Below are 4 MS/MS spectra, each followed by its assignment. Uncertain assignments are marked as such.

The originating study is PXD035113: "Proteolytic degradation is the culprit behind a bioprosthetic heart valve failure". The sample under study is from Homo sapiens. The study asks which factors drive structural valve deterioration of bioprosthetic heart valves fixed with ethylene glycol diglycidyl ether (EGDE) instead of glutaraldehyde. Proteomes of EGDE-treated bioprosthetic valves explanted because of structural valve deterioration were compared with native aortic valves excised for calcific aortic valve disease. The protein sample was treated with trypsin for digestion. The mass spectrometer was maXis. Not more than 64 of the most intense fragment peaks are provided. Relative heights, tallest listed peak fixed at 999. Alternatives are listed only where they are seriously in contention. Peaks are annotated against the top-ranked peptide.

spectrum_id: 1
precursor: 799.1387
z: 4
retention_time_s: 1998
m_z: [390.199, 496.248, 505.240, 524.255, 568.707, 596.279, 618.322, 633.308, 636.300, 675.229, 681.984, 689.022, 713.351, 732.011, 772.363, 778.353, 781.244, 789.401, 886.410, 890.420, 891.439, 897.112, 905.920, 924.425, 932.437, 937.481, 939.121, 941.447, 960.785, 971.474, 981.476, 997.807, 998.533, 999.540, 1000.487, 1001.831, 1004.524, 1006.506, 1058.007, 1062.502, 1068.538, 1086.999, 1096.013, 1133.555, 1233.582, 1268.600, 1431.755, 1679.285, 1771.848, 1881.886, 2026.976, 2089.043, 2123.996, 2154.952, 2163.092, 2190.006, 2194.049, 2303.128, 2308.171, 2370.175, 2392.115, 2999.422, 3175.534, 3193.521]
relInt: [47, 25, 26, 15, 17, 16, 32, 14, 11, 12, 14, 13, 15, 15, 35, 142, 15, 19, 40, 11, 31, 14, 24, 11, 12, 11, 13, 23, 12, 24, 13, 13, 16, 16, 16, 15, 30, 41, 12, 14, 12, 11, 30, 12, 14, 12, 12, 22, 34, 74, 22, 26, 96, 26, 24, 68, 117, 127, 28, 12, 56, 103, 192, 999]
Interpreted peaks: 505.240 -> y4 | 618.322 -> y5 +L | 778.353 -> y6 +C[Carbamidomethyl] | 891.439 -> y7 +L | 1004.524 -> y8 +L | 1133.555 -> y9 +E | 905.920 -> y14(2+) | 1881.886 -> y15 +A | 941.447 -> y15(2+) | 2123.996 -> y17 +NK | 1062.502 -> y17(2+) | 2308.171 -> y19 +LA | 971.474 -> y24(3+) | 2999.422 -> y25 +S | 1000.487 -> y25(3+) | 496.248 -> b4 | 772.363 -> b6 +FE | 886.410 -> b7 +N | 633.308 -> b16(3+) | 2190.006 -> b18 +YE | 2303.128 -> b19 +L | 897.112 -> b22(3+) +LC[Carbamidomethyl]L | 932.437 -> y15-H2O(2+) | 981.476 -> b8-H2O | 1086.999 -> b18-NH3(2+) | 3193.521 -> precursor
Proposed peptide: [Carbamidomethyl]-HSTIFENLANKADRDQYELLC[Carbamidomethyl]LDNTR [low, 50%]; H[Carbamidomethyl]STIFENLANKADRDQYELLC[Carbamidomethyl]LDNTR [very low, 30%]; none of these [very low, 20%]
The site of the modification is ambiguous.

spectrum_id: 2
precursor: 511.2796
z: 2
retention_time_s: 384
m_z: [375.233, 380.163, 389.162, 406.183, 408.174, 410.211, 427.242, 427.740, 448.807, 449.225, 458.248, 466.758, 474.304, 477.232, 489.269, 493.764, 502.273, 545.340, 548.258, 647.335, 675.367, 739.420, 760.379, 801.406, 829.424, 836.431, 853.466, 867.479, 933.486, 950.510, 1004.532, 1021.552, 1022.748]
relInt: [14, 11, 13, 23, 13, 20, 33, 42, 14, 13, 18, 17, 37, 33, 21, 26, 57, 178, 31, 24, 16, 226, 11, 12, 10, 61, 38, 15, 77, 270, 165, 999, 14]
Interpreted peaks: 375.233 -> y3 +VTR | 474.304 -> y4 +V | 545.340 -> y5 +A | 739.420 -> y6 +H[Carbamidomethyl] | 853.466 -> y7 +N | 427.242 -> y7(2+) | 950.510 -> y8 +P | 548.258 -> b5 | 647.335 -> b6 +V | 836.431 -> y7-NH3 | 933.486 -> y8-NH3 | 466.758 -> y8-H2O(2+) | 829.424 -> b8-H2O | 502.273 -> precursor-H2O(2+) | 1021.552 -> precursor | 406.183 -> internal PNH[Carbamidomethyl]
Proposed peptide: APNH[Carbamidomethyl]AVVTR [fairly high, 90%]

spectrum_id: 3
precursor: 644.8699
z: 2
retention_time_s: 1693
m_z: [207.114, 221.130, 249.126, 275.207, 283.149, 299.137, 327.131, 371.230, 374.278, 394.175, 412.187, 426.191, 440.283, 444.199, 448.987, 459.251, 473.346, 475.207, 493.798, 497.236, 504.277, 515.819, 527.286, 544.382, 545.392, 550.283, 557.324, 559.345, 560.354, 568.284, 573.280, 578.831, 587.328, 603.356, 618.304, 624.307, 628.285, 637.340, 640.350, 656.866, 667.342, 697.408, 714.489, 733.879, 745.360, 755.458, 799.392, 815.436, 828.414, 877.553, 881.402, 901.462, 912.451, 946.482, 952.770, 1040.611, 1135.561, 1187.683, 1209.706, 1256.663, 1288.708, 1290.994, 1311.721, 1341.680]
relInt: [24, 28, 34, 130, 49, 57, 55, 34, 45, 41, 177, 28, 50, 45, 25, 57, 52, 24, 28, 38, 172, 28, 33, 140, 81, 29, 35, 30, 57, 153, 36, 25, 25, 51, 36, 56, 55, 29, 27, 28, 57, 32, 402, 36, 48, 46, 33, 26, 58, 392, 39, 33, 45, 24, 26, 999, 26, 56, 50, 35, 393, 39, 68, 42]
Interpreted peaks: 275.207 -> y2 +KK | 374.278 -> y3 +V | 473.346 -> y4 +V | 544.382 -> y5 +A | 714.489 -> y7 +AV | 877.553 -> y8 +Y | 1040.611 -> y9 +Y | 1187.683 -> y10 +F | 249.126 -> b2 +TF | 412.187 -> b3 +Y | 745.360 -> b6 +YAV | 394.175 -> b3-H2O | 628.285 -> b5-H2O | 221.130 -> a2
Proposed peptide: TFYYAVAVVKK [high, 99%]

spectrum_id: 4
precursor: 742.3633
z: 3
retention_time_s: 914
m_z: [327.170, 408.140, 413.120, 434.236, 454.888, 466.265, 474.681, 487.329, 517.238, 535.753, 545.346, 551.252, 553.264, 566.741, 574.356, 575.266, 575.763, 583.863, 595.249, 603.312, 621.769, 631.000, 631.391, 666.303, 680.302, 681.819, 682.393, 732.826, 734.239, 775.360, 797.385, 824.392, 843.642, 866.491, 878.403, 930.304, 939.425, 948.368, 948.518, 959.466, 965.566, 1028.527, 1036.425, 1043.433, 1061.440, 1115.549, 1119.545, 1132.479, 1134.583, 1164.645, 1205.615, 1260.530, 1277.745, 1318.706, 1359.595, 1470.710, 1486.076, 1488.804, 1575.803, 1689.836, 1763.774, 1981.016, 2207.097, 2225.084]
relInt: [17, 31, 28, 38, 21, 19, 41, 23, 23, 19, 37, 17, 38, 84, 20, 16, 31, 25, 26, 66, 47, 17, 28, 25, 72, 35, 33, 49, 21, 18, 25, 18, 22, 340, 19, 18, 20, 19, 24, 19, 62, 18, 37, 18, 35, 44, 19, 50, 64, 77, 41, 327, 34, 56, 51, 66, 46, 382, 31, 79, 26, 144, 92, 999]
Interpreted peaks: 545.346 -> y5 | 682.393 -> y6 +H | 866.491 -> y8 +PS | 965.566 -> y9 +V | 1164.645 -> y11 +AQ | 1277.745 -> y12 +L | 1689.836 -> y15 +DC[Carbamidomethyl]H | 1981.016 -> y17 +YK | 408.140 -> b3 +DEY | 948.368 -> b7 | 474.681 -> b7(2+) | 1061.440 -> b8 +L | 1132.479 -> b9 +A | 566.741 -> b9(2+) | 1260.530 -> b10 +Q | 1359.595 -> b11 +V | 680.302 -> b11(2+) | 948.518 -> y9-NH3 | 1043.433 -> b8-H2O | 621.769 -> b10-H2O(2+) | 1763.774 -> b15-H2O | 2225.084 -> precursor
Proposed peptide: DEYKDC[Carbamidomethyl]HLAQVPSHTVVAR [high, 99%]